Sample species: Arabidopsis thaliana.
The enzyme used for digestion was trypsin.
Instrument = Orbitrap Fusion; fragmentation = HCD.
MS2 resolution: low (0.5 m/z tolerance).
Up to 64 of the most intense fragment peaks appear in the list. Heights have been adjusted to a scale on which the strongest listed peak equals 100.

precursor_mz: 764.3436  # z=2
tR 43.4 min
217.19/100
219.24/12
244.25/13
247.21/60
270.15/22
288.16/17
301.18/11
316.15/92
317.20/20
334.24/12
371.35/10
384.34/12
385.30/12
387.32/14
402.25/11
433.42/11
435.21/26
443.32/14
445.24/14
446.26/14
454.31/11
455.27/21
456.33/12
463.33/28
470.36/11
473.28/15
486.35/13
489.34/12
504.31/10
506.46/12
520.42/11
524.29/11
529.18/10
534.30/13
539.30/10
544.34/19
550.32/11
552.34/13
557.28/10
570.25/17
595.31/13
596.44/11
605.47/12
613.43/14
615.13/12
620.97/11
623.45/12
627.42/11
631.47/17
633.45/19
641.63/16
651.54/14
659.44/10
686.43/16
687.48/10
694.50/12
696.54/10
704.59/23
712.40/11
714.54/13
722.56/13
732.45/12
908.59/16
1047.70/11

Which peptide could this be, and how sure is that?
SEVFSTAADGQTSVE (confidence 99%)

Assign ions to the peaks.
217.19: b2; 247.21: y2; 288.16: a3; 316.15: b3; 334.24: y3; 435.21: y4; 445.24: b4-H2O; 463.33: b4; 550.32: b5; 623.45: a6; 633.45: b6-H2O; 651.54: b6; 722.56: b7; 908.59: b9

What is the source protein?
Heat shock 70 kDa protein 7, chloroplastic (HSP70-7, Q9LTX9), residues 494 to 508 (not unique: other genes encoding it, 4).

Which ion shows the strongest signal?
The peak at m/z 217.19 comes from b2, that is, the first 2 residues (SE), charge 1+.